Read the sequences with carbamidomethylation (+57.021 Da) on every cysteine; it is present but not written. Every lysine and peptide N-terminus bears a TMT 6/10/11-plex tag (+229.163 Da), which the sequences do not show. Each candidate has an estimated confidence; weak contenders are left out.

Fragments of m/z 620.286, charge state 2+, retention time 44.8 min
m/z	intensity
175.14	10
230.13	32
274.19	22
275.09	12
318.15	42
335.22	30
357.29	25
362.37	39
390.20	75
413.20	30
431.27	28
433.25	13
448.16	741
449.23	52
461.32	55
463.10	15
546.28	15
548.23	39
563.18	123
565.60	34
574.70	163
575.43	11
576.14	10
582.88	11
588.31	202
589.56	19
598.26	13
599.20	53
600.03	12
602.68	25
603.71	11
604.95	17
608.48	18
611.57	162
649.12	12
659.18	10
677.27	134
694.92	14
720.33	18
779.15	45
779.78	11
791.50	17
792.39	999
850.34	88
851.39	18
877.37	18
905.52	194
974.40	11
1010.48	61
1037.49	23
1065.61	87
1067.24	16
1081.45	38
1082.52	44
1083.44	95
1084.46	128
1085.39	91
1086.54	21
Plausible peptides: {"CASEDLCR": "high"}
Share of listed intensity explained: 68%; Bonds covered: 7 of 7; Taxon: Paratrimastix pyriformis
Labelled peaks: y2+ (335.22) | y3+ (448.16) | y4+ (563.18) | y6+ (779.15) | y7+ (850.34) | b1+ (390.20) | b2+ (461.32) | b3+ (548.23) | b4+ (677.27) | b5+ (792.39) | b6+ (905.52) | b7+ (1065.61) | y2-NH3+ (318.15) | y3-NH3+ (431.27) | a1+ (362.37) | a7+ (1037.49) | p-H2O++ (611.57) | y3+ M+1 (449.23) | y7+ M+1 (851.39)

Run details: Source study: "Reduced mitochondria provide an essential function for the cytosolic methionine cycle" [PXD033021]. Organism(s): Paratrimastix pyriformis. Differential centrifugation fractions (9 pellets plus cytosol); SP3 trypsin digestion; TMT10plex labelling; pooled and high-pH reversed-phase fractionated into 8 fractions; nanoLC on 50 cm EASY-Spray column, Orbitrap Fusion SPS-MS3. Sample conditions: material: cells; tmt channels: differential centrifugation subcellular fractions (LOPIT). The protease here was trypsin. Mass spectrometer Orbitrap Fusion, fragmentation CID. Low-resolution MS/MS; allow 0.5 m/z on fragment masses.